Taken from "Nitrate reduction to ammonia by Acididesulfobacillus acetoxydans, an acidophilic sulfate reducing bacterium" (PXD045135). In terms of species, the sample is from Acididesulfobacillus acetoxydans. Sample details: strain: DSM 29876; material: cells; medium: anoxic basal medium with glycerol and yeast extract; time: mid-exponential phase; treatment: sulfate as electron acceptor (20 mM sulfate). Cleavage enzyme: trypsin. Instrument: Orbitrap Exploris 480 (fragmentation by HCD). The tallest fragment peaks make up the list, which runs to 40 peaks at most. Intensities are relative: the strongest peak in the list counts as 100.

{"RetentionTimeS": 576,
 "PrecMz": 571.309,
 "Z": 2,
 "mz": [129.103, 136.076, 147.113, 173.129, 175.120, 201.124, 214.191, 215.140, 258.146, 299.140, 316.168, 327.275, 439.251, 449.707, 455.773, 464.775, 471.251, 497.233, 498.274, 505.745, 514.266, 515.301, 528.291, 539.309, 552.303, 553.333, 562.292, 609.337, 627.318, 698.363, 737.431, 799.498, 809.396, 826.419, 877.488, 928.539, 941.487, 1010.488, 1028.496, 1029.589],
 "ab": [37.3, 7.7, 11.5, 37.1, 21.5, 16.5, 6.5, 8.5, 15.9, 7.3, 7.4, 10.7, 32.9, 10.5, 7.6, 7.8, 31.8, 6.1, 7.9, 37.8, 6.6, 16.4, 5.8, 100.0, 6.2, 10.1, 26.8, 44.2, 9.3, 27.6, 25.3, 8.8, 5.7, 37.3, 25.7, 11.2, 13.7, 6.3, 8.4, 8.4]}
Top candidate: SLGM[Oxidation]KGTYIR
Estimated probability: 0.99
Could also be: nothing close
Molecular formula: C49H84N14O15S; Explained intensity: 51%; Bond coverage: 5 of 9; Organism: Acididesulfobacillus acetoxydans; Precursor neutral mass: 1140.603 Da; Order not shown by the fragments: S1-L2, G6-I9
What each peak is: 175.120 (y(1)); 609.337 (y(5)); 737.431 (y(6)); 941.487 (y(8)); 471.251 (y(8)^2); 201.124 (b(2)); 258.146 (b(3)); 877.488 (y(8)-64); 439.251 (y(8)-64^2); 173.129 (a(2)); 539.309 (prec-64^2); 136.076 (imm Y)